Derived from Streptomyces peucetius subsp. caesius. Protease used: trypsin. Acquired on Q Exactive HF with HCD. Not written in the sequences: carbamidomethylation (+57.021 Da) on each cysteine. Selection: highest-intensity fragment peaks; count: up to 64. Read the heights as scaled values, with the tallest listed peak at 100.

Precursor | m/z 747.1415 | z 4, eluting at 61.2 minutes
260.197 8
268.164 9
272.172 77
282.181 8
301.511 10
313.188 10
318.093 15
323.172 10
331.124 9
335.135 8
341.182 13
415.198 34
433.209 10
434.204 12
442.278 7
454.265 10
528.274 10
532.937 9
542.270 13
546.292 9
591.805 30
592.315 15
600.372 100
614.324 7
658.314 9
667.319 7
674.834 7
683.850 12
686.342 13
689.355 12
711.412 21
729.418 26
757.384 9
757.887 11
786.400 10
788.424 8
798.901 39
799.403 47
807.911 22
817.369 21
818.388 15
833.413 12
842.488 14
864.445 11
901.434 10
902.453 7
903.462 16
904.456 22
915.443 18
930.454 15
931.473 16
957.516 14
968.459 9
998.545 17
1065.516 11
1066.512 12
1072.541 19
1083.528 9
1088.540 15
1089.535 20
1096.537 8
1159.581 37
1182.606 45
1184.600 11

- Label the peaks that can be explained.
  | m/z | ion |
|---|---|
| 260.197 | y2 +LK |
| 600.372 | y6 |
| 729.418 | y7 +E |
| 842.488 | y8 +I |
| 957.516 | y9 +D |
| 1072.541 | y10 +D |
| 1159.581 | y11 +S |
| 282.181 | b3 +APL |
| 915.443 | b8 |
| 1083.528 | b10 +PA |
| 542.270 | b10^2 |
| 1182.606 | b11 +V |
| 591.805 | b11^2 |
| 683.850 | b13^2 +PS |
| 757.384 | b14^2 +F |
| 807.911 | b15^2 +T |
| 864.445 | b16^2 +L |
| 711.412 | y7-18 |
| 528.274 | y10-17^2 |
| 1065.516 | b10-18 |
| 674.834 | b13-18^2 |
| 798.901 | b15-18^2 |
| 1184.600 | b22-18^2 |
| 268.164 | int PAV |
| 318.093 | int SDD |
| 341.182 | int PGSV |
| 433.209 | int PSFT |
| 454.265 | int PGSVL |
| 546.292 | int PSFTL |
| 757.887 | b14^2 M+1 |
| 799.403 | b15-18^2 M+1 |
| 1066.512 | b10-18 M+1 |

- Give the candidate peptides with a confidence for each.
  #1 APLPHDFHPAVPSFTLVSDDIEPGSVLK, firm, 99%
Probably mixed in: TNDIDGYESVQIAFGEIDPR, charge 3, m/z 747.02; its peaks: y2 272.172, b3 331.124, y6 686.342, y7 833.413, y8 904.456